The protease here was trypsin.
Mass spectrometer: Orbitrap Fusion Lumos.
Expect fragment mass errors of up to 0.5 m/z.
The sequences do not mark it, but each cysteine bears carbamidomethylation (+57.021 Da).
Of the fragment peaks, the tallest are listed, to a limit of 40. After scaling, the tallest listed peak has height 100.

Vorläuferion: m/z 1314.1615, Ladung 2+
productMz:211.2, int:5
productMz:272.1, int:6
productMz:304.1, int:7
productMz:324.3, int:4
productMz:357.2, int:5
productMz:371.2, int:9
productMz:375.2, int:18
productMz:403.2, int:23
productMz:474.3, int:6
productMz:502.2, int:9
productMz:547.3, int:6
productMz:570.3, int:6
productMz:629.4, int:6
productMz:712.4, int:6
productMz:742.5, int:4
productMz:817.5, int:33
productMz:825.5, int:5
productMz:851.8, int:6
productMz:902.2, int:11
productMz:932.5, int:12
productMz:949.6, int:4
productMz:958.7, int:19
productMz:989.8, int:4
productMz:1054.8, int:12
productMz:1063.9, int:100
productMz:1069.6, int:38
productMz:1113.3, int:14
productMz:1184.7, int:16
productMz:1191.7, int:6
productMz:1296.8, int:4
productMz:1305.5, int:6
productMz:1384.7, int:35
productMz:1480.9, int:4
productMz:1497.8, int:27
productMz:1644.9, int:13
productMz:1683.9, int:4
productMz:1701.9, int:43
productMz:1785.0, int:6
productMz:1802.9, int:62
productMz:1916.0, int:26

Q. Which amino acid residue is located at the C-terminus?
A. R, that is, arginine.

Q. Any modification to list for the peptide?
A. No, there is none to report.

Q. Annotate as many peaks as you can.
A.
547.3  y5
817.5  y8
932.5  y9
1069.6  y10
1184.7  y11
1384.7  y13
1497.8  y14
1644.9  y15
1701.9  y16
851.8  y16++
1802.9  y17
902.2  y17++
1916.0  y18
958.7  y18++
1063.9  y20++
1113.3  y21++
304.1  b3
403.2  b4
502.2  b5
712.4  b7
825.5  b8
629.4  y6-NH3
742.5  y7-H2O
1480.9  y14-NH3
1683.9  y16-H2O
1785.0  y17-H2O
949.6  y18-H2O++
1054.8  y20-H2O++
1296.8  b13-H2O
375.2  a4
474.3  a5

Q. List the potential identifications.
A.
* MDGVVPIITGFLAEDHDGNVTTLGR (0.99)

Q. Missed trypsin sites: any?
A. Zero missed sites.

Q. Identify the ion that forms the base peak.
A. The ion y20++ gives the peak at m/z 1063.9; it corresponds to the last 20 residues (PIITGFLAEDHDGNVTTLGR), charge 2+.